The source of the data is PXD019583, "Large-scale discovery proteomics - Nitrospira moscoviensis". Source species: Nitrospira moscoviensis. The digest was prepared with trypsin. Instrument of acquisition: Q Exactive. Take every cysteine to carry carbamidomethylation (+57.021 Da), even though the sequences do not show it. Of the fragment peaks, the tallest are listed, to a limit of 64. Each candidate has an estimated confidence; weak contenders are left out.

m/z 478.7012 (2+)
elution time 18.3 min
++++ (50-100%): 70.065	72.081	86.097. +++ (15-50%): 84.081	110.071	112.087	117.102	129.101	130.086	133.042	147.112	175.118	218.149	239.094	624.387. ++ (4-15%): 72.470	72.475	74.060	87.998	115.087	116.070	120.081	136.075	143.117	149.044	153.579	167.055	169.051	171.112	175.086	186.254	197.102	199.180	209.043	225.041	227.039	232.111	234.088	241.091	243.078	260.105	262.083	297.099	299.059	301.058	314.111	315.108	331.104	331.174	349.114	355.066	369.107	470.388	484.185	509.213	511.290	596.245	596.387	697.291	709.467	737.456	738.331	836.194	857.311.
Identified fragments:
147.112	y1 +K
509.213	y3 +CW(ox)
596.245	y4 +S
697.291	y5 +T
857.311	y6 +C
260.105	b2 +VC
129.101	y1-18
130.086	y1-17
331.174	y2-18
232.111	a2
331.104	CTS-18 internal
349.114	CTS internal
72.081	imm(V)
74.060	imm(T)
84.081	imm(K-17)
133.042	imm(C(cam))
Match: VCTSCW(ox)K
Posterior probability: 0.75
Other candidates: none in contention
Precursor neutral mass: 955.388 Da